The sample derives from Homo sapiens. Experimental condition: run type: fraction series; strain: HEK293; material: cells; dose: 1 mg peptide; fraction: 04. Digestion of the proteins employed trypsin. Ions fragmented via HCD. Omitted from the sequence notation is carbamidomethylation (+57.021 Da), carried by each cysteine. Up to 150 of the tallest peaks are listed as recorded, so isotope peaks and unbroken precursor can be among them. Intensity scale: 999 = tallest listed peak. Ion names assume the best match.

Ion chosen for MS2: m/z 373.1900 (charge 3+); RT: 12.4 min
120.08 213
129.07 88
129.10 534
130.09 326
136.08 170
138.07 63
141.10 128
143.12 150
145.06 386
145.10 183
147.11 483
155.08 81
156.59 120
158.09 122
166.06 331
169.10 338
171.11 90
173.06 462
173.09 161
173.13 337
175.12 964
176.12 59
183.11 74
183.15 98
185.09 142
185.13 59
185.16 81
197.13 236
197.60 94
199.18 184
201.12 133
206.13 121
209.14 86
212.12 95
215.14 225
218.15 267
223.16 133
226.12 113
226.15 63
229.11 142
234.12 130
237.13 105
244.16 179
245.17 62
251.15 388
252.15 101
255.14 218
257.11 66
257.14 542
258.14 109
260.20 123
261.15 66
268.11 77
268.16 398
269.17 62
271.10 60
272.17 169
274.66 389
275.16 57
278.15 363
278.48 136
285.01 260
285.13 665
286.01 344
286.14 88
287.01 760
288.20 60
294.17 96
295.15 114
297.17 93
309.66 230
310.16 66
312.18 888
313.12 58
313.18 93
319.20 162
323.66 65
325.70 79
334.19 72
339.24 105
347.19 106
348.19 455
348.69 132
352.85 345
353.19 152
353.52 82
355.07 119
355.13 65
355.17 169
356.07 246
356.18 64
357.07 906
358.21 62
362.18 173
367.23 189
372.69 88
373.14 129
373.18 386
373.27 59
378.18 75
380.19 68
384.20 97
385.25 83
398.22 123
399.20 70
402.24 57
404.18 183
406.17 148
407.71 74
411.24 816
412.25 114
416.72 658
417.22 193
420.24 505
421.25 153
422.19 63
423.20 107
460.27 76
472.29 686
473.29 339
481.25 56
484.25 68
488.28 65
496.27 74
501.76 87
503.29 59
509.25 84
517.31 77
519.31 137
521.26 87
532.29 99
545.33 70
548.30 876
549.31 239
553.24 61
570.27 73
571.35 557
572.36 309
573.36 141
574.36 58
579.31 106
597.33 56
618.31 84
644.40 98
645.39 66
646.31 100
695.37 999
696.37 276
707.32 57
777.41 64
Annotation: 120.08 (immonium F), 145.06 (a1), 156.59 (y2^2), 158.09 (y1-NH3), 173.06 (b1), 175.12 (y1), 176.12 (y1 iso1), 206.13 (y3^2), 274.66 (y4^2), 275.16 (y4^2 iso1), 278.15 (y6^3), 278.48 (y6^3 iso1), 294.17 (y2-H2O), 295.15 (y2-NH3), 312.18 (y2), 313.18 (y2 iso1), 348.19 (y5^2), 348.69 (y5^2 iso1), 384.20 (FHV internal), 398.22 (IHF internal), 411.24 (y3), 412.25 (y3 iso1), 416.72 (y6^2), 417.22 (y6^2 iso1), 422.19 (HFH internal), 423.20 (b3), 521.26 (HFHV internal), 548.30 (y4), 549.31 (y4 iso1), 570.27 (b4), 695.37 (y5), 696.37 (y5 iso1), 707.32 (b5)
Likeliest peptide: (+43.01)-EIHFHVHR - 99%
PTMs: carbamylation on the N-terminus
Molecular formula: C50H72N18O12
Share of listed intensity explained: 33%
Order not shown by the fragments: none